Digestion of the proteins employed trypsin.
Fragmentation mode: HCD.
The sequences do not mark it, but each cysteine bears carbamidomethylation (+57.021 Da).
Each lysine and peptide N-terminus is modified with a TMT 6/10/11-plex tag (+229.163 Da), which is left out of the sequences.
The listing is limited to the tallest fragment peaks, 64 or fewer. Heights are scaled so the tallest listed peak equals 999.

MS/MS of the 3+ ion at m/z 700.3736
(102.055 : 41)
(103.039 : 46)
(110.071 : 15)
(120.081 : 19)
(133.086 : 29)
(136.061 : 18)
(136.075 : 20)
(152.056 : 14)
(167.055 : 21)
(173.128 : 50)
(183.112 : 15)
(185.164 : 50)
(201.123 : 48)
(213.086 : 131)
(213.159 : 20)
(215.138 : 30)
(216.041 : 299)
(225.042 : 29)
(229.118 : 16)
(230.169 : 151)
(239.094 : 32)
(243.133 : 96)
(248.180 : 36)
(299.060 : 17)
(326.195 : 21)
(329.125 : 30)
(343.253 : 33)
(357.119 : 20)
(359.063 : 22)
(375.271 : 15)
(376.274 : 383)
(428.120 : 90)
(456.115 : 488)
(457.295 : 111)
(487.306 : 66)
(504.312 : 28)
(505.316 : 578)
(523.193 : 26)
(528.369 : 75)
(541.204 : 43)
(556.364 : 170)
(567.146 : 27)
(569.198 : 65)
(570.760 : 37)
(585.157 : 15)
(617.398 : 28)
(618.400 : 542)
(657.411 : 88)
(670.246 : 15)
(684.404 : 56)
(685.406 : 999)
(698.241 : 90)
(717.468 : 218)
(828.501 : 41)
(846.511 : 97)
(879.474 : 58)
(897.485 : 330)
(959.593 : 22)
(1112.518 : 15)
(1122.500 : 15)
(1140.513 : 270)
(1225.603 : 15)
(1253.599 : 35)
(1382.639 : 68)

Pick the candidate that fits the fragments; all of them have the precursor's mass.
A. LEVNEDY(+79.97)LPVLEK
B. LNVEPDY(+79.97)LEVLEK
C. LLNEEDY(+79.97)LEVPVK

Answer: B (LNVEPDY(+79.97)LEVLEK).

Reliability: 0.99
Ions assigned: immonium E = 102.055 | immonium Y = 136.075 | internal-VL-CO = 185.164 | internal-VE-CO = 201.123 | internal-PD = 213.086 | internal-VL = 213.159 | internal-LE-CO = 215.138 | immonium Y(ph) = 216.041 | internal-VE = 229.118 | tag ion = 230.169 | internal-LE = 243.133 | internal-Y(+79.97)L-CO = 329.125 | b1 = 343.253 | internal-Y(+79.97)L = 357.119 | internal-DY(+79.97) = 359.063 | y1 = 376.274 | internal-PDY(+79.97) = 456.115 | b2 = 457.295 | y2-H2O = 487.306 | y2 = 505.316 | a3 = 528.369 | b3 = 556.364 | internal-PDY(+79.97)L = 569.198 | internal-EPDY(+79.97) = 585.157 | y3 = 618.400 | a4 = 657.411 | b4 = 685.406 | internal-PDY(+79.97)LE = 698.241 | y4 = 717.468 | y5-H2O = 828.501 | y5 = 846.511 | b6-H2O = 879.474 | b6 = 897.485 | y6 = 959.593 | a7 = 1112.518 | b7-H2O = 1122.500 | b7 = 1140.513 | a8 = 1225.603 | b8 = 1253.599 | b9 = 1382.639